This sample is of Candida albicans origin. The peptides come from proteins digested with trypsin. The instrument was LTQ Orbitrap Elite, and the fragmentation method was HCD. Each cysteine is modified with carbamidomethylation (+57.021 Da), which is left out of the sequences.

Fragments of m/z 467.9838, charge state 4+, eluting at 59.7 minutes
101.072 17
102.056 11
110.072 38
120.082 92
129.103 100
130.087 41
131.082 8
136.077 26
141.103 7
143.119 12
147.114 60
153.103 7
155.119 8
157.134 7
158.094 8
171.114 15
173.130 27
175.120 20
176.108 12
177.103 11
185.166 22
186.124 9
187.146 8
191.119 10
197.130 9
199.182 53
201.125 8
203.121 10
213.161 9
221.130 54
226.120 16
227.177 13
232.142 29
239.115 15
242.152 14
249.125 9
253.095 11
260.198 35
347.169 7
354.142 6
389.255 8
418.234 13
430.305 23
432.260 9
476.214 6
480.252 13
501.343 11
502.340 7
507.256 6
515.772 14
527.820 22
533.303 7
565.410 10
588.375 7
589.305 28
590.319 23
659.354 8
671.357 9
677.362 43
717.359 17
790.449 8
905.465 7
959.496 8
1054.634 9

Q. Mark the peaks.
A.
  110.072 imm(H)
  120.082 imm(F)
  129.103 y1-H2O
  130.087 y1-NH3
  147.114 y1
  187.146 y3 2+
  221.130 a2
  242.152 internal-AGL
  249.125 b2
  260.198 y2
  354.142 internal-THD
  430.305 y4
  501.343 y5
  507.256 y14 3+
  588.375 y6
  905.465 y9

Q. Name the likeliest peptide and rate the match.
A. TFTHDSFKDDSSAGLLK
Assignment confidence: 99%

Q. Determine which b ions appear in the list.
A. b2.